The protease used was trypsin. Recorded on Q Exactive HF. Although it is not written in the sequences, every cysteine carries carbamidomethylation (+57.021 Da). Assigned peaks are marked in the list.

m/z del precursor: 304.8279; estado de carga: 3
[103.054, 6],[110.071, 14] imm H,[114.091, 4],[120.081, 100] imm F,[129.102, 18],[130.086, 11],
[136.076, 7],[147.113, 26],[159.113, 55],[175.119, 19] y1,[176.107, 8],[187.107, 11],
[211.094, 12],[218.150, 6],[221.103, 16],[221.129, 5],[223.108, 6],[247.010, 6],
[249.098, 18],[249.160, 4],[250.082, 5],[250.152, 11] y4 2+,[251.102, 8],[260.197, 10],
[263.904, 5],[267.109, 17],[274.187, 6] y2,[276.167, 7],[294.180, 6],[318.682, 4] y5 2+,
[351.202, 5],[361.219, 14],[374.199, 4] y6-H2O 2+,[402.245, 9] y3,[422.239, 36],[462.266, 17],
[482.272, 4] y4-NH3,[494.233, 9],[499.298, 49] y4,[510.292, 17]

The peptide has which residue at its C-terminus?
Arginine [R].

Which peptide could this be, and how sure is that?
1. FEHPQVR 99%

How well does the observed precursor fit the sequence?
Error in ppm: +0.6 (calculated m/z 304.8277).

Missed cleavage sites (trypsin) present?
Zero.

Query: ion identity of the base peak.
m/z 120.081, ion imm F, the immonium ion of phenylalanine.